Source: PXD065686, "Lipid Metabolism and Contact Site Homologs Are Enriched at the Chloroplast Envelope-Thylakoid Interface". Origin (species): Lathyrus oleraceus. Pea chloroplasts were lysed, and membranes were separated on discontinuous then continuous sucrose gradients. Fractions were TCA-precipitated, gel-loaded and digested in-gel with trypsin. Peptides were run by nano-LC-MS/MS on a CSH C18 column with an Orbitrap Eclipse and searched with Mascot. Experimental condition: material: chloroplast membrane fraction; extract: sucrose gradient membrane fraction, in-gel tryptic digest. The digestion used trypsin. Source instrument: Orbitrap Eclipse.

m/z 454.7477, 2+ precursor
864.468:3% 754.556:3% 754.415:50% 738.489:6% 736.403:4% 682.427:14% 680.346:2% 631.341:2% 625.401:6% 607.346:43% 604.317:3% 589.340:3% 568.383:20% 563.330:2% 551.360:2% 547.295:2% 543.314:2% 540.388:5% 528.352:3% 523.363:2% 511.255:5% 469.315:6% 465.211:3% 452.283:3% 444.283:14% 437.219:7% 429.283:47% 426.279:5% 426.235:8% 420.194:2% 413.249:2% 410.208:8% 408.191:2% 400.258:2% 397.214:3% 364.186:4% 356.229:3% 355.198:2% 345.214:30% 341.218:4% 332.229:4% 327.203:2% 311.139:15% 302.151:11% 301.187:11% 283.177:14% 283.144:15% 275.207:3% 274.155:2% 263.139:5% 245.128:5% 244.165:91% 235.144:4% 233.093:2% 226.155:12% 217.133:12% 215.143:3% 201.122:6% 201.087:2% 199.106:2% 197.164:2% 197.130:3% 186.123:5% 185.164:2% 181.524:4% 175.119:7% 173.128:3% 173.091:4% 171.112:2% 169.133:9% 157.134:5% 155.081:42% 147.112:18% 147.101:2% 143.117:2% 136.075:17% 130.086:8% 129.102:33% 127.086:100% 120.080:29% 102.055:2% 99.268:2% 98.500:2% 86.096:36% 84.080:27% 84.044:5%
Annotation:
84.080,imm(K-NH3)
120.080,imm(F)
127.086,a2
129.102,y1-H2O
130.086,y1-NH3
136.075,imm(Y)
147.112,y1
155.081,b2
171.112,internal-TP-CO
173.128,internal-VT-CO
199.106,internal-TP
201.122,internal-VT
217.133,internal-PF-CO
226.155,y2-H2O
235.144,internal-YV-CO
244.165,y2
245.128,internal-PF
263.139,internal-YV
274.155,a3
283.144,internal-FY-CO
302.151,b3
311.139,internal-FY
327.203,y3-H2O
345.214,y3
364.186,internal-YVT
408.191,internal-PFY
410.208,internal-FYV
426.235,y7++
437.219,a4
444.283,y4
465.211,b4
511.255,internal-FYVT
589.340,y5-H2O
607.346,y5
736.403,y6-H2O
754.415,y6
Putative IDs:
1. GPFYVTPK: 99%
Mods: none
Molecular formula: C45H65N9O11
Theoretical neutral mass: 907.4804 Da
Bonds covered: 7 of 7
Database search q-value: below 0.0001
Organism: Pisum sativum
Measured neutral mass: 907.481 Da
Likely also present: KNILVIGPVPGKK (3+, m/z 454.97): y2 275.207, y3 332.229, b3 356.229, y4 429.283, b4 469.315, y5 528.352, b5 568.383, y6 625.401, y7 682.427, b7 738.489